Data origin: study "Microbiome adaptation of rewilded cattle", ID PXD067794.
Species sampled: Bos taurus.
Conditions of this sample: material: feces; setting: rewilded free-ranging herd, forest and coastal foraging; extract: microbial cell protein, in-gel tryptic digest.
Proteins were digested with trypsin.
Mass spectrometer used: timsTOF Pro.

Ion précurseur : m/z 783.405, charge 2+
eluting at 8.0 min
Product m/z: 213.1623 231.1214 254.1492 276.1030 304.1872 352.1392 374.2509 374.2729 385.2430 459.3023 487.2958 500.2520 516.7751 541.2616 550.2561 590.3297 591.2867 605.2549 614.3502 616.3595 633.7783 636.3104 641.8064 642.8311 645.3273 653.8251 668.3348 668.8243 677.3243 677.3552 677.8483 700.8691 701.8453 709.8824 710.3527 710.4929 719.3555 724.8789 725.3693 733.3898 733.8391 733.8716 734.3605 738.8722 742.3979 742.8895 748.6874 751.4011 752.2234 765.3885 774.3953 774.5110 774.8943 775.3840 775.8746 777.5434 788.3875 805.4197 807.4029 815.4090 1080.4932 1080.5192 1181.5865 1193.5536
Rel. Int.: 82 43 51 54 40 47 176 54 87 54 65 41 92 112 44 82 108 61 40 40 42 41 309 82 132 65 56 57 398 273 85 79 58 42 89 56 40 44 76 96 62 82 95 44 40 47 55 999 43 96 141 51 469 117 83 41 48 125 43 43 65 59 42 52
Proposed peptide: VLATTQM(ox)QSTDARK [very high]
Mods: oxidation on M7; Calculated monoisotopic mass: 1564.7879 Da; Explained intensity: 60%; Cleavages seen: 11 of 13
Labelled peaks:
374.2509,y3
590.3297,y5
677.3552,y6
805.4197,y7
1080.5192,y9
591.2867,y10²⁺
641.8064,y11²⁺
677.3243,y12²⁺
733.8716,y13²⁺
213.1623,b2
385.2430,b4
614.3502,b6
710.3527,b13²⁺
788.3875,y7-NH3
645.3273,y12-CH4SO²⁺
668.8243,y12-NH3²⁺
701.8453,b13-NH3²⁺
751.4011,precursor-CH4SO²⁺
774.3953,precursor-H2O²⁺
774.8943,precursor-NH3²⁺
276.1030,QM(ox) internal